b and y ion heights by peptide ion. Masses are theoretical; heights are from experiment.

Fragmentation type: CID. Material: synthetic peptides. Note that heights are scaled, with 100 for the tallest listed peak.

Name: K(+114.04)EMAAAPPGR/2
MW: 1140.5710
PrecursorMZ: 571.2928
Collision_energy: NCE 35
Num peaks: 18
175.119 5 y1
232.140 1 y2
323.155 2 b5 2+
329.193 7 y3
372.188 19 b2
385.703 1 y8 2+
426.246 100 y4
450.224 1 y9 2+
455.726 19 b8 2+
497.283 27 y5
503.228 16 b3
639.357 19 y7
645.302 22 b5
716.340 77 b6
770.398 31 y8
813.392 4 b7
899.440 1 y9
967.467 4 b9

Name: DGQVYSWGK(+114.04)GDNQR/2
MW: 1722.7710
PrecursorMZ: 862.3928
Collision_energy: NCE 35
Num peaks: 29
301.114 16 b3
303.178 4 y2
400.183 16 b4
417.220 23 y3
532.247 8 y4
537.757 6 y8 2+
563.246 14 b5
581.273 5 y9 2+
589.269 68 y5
650.278 10 b6
654.286 2 b11 2+
662.805 18 y10 2+
712.339 26 y11 2+
775.337 2 b13 2+
776.369 6 y12 2+
804.879 34 y13 2+
831.407 24 y6
836.357 14 b7
888.428 100 y7
893.379 3 b8
1074.508 53 y8
1135.517 24 b9
1161.540 99 y9
1192.538 3 b10
1307.565 18 b11
1324.603 57 y10
1421.608 3 b12
1423.671 7 y11
1549.667 3 b13

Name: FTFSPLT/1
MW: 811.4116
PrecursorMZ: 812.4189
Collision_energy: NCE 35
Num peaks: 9
249.123 2 b2
330.202 100 y3
396.192 2 b3
417.234 29 y4
483.224 28 b4
564.303 16 y5
580.277 12 b5
665.350 17 y6
693.361 99 b6

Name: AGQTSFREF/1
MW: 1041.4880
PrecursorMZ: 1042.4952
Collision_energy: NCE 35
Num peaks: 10
445.204 6 b5
451.230 7 y3
592.273 6 b6
598.298 13 y4
685.330 17 y5
748.374 100 b7
786.378 15 y6
877.416 87 b8
914.437 9 y7
971.458 9 y8

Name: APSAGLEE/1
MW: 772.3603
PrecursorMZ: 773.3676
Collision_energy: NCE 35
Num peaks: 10
256.129 3 b3
277.103 4 y2
327.166 9 b4
384.188 9 b5
447.209 3 y4
497.272 59 b6
518.246 17 y5
605.278 15 y6
626.314 100 b7
702.330 16 y7

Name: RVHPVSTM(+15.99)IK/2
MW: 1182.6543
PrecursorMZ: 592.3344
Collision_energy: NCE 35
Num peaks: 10
260.197 12 y2
389.222 25 b7 2+
393.236 88 b3
462.740 100 b8 2+
514.284 25 y9 2+
519.282 50 b9 2+
676.389 25 b6
791.433 62 y7
924.472 38 b8
1037.556 50 b9

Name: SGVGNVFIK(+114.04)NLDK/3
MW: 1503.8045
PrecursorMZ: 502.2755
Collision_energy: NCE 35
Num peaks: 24
145.061 1 b2
244.129 8 b3
245.137 2 y4 2+
262.140 4 y2
366.206 9 y5 2+
375.224 2 y3
415.194 2 b5
422.748 13 y6 2+
489.267 11 y4
496.282 13 y7 2+
514.262 6 b6
545.816 5 y8 2+
565.801 1 b10 2+
602.838 9 y9 2+
622.343 6 b11 2+
631.349 75 y10 2+
661.330 5 b7
679.857 5 b12 2+
680.883 100 y11 2+
709.394 13 y12 2+
731.405 13 y5
774.414 2 b8
844.489 7 y6
991.557 4 y7

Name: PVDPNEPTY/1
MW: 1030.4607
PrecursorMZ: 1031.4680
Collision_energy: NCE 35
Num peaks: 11
312.155 4 b3
380.182 11 y3
409.208 1 b4
509.224 3 y4
523.251 4 b5
623.267 1 y5
652.294 100 b6
720.320 64 y6
749.346 3 b7
835.347 31 y7
850.394 16 b8

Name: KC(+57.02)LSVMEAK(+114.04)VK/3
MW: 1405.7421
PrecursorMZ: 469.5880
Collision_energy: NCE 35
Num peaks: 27
145.070 1 b2 2+
147.113 5 y1
244.663 3 y3 2+
245.128 1 b4 2+
246.181 20 y2
280.182 9 y4 2+
294.662 1 b5 2+
344.703 6 y5 2+
360.183 9 b6 2+
402.217 7 b3
410.223 67 y6 2+
424.704 27 b7 2+
460.222 23 b8 2+
488.319 47 y3
489.249 19 b4
503.273 2 y8 2+
559.356 72 y4
559.816 21 y9 2+
581.291 34 b9 2+
588.317 100 b5
630.826 74 b10 2+
639.831 10 y10 2+
688.399 63 y5
719.358 28 b6
819.439 8 y6
848.400 15 b7
919.438 4 b8

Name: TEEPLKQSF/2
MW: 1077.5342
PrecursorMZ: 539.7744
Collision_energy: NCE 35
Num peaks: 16
166.086 15 y1
231.098 48 b2
253.118 24 y2
360.140 51 b3
381.177 8 y3
424.729 6 y7 2+
457.193 22 b4
489.251 3 y8 2+
509.272 17 y4
570.277 10 b5
622.356 3 y5
698.372 9 b6
719.409 100 y6
826.430 27 b7
848.451 54 y7
913.463 27 b8

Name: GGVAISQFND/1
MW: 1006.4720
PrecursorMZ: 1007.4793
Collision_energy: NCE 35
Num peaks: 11
395.156 15 y3
398.240 15 b5
485.272 8 b6
523.215 23 y4
610.247 73 y5
613.330 31 b7
723.331 41 y6
760.399 100 b8
794.368 34 y7
874.442 54 b9
893.436 6 y8

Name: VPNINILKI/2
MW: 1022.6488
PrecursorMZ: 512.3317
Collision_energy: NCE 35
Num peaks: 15
197.128 3 b2
260.197 11 y2
311.171 1 b3
373.281 2 y3
414.271 2 y7 2+
424.255 16 b4
446.784 13 b8 2+
462.797 100 y8 2+
600.408 7 y5
651.382 7 b6
713.492 4 y6
764.466 32 b7
827.535 14 y7
892.561 5 b8
924.588 6 y8

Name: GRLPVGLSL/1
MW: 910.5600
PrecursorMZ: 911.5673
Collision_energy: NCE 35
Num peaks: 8
327.214 24 b3
523.335 18 b5
580.357 18 b6
585.361 100 y6
693.441 35 b7
698.445 53 y7
780.473 71 b8
854.546 6 y8

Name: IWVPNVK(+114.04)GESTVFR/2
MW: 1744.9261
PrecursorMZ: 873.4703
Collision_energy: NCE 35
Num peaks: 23
300.171 7 b2
322.187 1 y2
399.239 3 b3
421.256 5 y3
522.303 1 y4
569.306 11 b9 2+
609.336 3 y5
610.335 2 b5
625.828 2 y10 2+
674.354 100 y11 2+
709.403 3 b6
723.889 32 y12 2+
738.378 2 y6
786.414 1 b13 2+
795.400 13 y7
816.928 8 y13 2+
951.541 3 b7
1037.537 8 y8
1136.606 3 y9
1137.605 2 b9
1250.649 1 y10
1347.702 30 y11
1446.770 3 y12